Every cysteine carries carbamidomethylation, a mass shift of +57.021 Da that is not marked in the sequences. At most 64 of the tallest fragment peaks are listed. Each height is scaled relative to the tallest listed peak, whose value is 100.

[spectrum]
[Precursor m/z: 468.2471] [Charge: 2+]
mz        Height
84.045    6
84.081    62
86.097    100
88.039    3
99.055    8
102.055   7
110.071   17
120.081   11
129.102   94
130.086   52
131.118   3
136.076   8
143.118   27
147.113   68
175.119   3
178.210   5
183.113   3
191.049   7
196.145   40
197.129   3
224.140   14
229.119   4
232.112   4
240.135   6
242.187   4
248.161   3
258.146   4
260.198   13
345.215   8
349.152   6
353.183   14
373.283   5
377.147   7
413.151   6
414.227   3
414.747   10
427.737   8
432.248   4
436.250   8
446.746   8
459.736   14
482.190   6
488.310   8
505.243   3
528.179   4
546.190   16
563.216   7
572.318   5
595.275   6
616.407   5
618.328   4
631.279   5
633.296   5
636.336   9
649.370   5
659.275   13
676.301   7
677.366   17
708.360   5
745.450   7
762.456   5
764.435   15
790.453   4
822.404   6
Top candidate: AAM[Oxidation]SN[Deamidated]ALIK (prob. 99%)
Monoisotopic mass: 934.4794 Da; Matched intensity: 56%; Order not fixed by the main ion series: A1-S4, N5-A6
Peak annotations: {"84.081": "imm(K-17)", "86.097": "imm(L/I)", "129.102": "y1-18", "130.086": "y1-17", "147.113": "y1", "242.187": "y2-18", "260.198": "y2", "349.152": "a4", "373.283": "y3", "377.147": "b4", "436.250": "precursor-64^2", "459.736": "precursor-17^2", "546.190": "b6-17", "563.216": "b6", "659.275": "b7-17", "676.301": "b7"}

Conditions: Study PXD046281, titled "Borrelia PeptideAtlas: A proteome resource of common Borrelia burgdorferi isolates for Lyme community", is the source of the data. The analysed material came from Borreliella burgdorferi. Experimental condition: run type: fraction series; strain: B31-5A4; extract: total proteome, high pH reversed-phase fractionation; fraction: fraction 9.